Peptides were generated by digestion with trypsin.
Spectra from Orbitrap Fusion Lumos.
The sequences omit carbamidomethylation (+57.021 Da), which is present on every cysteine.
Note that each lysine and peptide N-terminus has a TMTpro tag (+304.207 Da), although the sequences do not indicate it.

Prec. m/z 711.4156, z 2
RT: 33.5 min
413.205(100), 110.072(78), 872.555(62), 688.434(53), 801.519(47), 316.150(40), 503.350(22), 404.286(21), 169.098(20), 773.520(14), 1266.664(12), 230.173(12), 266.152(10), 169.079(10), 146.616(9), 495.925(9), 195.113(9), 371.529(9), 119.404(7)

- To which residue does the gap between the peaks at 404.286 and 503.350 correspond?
  The gap comes to 99.064. The residue that fits is valine (V), residue mass 99.068.

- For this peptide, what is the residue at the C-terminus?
  Glutamate, E.

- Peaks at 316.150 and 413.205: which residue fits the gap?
  Difference 97.055, in line with proline (P) (residue mass 97.053).

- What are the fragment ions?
  immonium H	110.072
internal PA	169.098
internal PP	195.113
internal PPA	266.152
y3	316.150
b1	404.286
y4	413.205
b2	503.350
b4	688.434
a5	773.520
b5	801.519
b6	872.555

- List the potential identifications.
  VVANLAHPPAE
ID confidence: highly likely